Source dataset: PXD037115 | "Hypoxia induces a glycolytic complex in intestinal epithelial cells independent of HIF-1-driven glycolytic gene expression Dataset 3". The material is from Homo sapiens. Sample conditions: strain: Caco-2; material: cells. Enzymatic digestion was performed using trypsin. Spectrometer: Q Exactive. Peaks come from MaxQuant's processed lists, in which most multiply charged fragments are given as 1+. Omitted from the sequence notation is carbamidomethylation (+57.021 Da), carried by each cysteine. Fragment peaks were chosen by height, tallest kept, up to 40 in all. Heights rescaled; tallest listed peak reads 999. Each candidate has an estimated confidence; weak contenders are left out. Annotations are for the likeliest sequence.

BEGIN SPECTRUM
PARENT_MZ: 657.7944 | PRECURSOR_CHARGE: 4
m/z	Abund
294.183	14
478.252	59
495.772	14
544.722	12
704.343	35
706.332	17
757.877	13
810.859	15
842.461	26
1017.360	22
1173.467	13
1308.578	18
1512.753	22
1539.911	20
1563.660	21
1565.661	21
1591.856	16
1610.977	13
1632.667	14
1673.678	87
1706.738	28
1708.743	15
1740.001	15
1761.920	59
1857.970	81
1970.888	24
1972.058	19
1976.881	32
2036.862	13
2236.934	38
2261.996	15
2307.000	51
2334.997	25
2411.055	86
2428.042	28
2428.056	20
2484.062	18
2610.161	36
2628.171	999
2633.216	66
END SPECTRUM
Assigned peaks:
| m/z | ion |
|---|---|
| 294.183 | y2 |
| 478.252 | y7(2+) |
| 1512.753 | y12 |
| 2428.056 | y19 |
| 1017.360 | b8 |
| 1673.678 | b14 |
| 2334.997 | b19 |
| 2411.055 | y19-NH3 |
| 2307.000 | a19 |
| 2628.171 | p |
Plausible peptides:
1. SLDLFNCEVTNLNDYRENVFK, carrying a calcium ion in place of two protons (+37.947 Da) at an undetermined site (confidence 0.25)
Precursor neutral mass: 2627.148 Da